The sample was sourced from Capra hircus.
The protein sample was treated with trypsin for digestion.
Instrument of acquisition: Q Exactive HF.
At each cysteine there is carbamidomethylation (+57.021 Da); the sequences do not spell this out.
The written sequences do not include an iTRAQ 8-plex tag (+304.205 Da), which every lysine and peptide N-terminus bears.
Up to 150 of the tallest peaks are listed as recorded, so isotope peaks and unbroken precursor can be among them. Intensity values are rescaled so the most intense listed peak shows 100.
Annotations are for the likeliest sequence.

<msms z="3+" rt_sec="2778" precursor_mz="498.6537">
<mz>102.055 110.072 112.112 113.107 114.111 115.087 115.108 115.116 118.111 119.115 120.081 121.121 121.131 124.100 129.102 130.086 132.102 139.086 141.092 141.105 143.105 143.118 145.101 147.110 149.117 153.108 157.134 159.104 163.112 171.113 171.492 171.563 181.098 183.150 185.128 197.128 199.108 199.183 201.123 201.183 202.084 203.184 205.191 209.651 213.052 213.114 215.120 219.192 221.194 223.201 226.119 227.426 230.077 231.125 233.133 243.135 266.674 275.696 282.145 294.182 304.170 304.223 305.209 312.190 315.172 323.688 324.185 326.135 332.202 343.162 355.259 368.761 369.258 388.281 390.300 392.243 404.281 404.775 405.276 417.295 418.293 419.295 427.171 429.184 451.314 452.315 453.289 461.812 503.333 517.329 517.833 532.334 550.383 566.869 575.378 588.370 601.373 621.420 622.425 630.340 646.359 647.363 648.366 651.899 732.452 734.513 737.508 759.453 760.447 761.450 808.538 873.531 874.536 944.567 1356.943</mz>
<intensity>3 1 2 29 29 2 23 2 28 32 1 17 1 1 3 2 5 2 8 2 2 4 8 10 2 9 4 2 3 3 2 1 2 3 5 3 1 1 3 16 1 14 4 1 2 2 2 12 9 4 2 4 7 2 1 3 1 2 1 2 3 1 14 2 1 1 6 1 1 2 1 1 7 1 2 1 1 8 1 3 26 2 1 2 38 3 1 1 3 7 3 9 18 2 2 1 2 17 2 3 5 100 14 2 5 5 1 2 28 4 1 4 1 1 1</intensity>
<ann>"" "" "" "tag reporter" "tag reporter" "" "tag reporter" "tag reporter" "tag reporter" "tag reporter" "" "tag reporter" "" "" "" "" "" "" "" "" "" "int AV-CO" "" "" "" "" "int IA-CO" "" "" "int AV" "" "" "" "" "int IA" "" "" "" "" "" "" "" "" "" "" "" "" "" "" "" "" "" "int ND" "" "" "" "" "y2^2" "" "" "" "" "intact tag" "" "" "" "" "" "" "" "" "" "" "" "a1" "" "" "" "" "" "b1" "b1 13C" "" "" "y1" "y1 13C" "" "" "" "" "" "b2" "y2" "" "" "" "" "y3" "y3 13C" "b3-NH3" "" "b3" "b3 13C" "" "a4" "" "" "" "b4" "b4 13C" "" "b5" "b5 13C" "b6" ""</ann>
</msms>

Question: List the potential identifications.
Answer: INDIIAVK (firm, 99%)

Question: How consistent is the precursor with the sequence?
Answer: Calculated m/z 498.6552 implies an error of -3.1 ppm.